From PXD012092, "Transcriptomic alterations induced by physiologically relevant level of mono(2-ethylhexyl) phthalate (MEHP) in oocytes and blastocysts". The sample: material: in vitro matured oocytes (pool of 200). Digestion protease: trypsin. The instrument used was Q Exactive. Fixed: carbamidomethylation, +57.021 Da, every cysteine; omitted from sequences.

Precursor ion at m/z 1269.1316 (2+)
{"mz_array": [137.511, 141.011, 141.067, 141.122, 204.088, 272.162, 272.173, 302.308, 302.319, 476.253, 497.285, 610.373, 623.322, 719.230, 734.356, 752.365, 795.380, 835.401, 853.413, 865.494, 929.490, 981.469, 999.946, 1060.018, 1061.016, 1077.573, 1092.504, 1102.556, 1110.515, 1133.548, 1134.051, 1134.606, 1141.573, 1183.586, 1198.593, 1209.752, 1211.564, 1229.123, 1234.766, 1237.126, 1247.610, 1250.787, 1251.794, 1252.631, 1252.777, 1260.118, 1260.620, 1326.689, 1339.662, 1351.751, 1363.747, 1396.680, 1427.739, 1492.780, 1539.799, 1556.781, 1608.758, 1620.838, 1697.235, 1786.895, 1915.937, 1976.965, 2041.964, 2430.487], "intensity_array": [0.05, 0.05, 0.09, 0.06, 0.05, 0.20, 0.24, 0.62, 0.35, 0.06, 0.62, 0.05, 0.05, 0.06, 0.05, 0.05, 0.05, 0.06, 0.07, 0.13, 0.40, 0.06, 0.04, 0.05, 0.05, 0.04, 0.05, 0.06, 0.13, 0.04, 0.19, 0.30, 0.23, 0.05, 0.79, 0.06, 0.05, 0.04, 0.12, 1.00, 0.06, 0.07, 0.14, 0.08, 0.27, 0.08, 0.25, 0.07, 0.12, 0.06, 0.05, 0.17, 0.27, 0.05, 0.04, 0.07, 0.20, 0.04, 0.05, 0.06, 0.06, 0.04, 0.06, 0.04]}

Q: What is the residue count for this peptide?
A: 23 amino acid residues.

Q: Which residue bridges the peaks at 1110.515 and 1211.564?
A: Gap 101.049: threonine (T), residue mass 101.048.

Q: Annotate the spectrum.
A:
* 272.173 = y2
* 497.285 = y4
* 610.373 = y5
* 929.490 = y8
* 1141.573 = y10
* 1198.593 = y11
* 1326.689 = y12
* 1427.739 = y13
* 1556.781 = y14
* 1060.018 = y19^2+
* 272.162 = b3
* 476.253 = b5
* 623.322 = b6
* 752.365 = b7
* 853.413 = b8
* 981.469 = b9
* 1110.515 = b10
* 1211.564 = b11
* 1339.662 = b12
* 1396.680 = b13
* 1608.758 = b15
* 1133.548 = b21^2+
* 865.494 = y8-CH4SO
* 1077.573 = y10-CH4SO
* 1363.747 = y13-CH4SO
* 1492.780 = y14-CH4SO
* 1620.838 = y15-CH4SO
* 734.356 = b7-H2O
* 835.401 = b8-H2O
* 1092.504 = b10-H2O
* 1976.965 = b19-CH4SO
* 1237.126 = prec-CH4SO^2+
* 1260.118 = prec-H2O^2+
* 1260.620 = prec-NH3^2+

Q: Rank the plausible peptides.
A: TAVFGFETQETKGPDTM[Oxidation]ALPQPR
ID confidence: 99%

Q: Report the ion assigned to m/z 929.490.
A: m/z 929.490 corresponds to y8, i.e. the last 8 residues (TMALPQPR), charge 1+.